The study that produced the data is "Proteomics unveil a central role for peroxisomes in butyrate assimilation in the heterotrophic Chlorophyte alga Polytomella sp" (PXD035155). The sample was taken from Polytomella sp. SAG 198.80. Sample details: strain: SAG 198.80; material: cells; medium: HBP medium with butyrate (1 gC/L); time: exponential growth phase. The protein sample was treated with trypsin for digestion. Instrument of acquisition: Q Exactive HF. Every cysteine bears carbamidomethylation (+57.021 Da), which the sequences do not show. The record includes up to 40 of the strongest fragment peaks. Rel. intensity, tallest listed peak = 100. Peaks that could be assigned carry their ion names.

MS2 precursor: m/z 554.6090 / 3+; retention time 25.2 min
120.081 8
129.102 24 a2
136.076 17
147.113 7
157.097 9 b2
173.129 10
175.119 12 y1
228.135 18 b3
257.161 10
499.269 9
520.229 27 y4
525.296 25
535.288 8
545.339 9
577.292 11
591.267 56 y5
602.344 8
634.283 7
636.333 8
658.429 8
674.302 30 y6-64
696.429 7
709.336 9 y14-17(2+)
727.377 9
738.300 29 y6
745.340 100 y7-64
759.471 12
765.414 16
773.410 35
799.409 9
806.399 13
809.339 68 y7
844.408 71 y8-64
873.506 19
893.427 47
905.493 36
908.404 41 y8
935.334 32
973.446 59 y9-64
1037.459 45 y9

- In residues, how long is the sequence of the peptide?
  17 residues long.

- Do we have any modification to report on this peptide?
  Yes. Modification(s): oxidation on M12.

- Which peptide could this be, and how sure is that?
  GVALGGGLEVAM[+15.9949]ACNAR (firm)

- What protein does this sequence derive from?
  3-hydroxyacyl-CoA dehydrogenase (PPAR00522_LOCUS4198, A0A7S0UTE4, Polytomella parva), residues 104 to 120.

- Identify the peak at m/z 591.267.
  Peak at m/z 591.267, assigned y5: the last 5 residues (ACNAR), charge 1+.

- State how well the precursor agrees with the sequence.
  The calculated m/z is 554.6081, so the error is +1.6 ppm.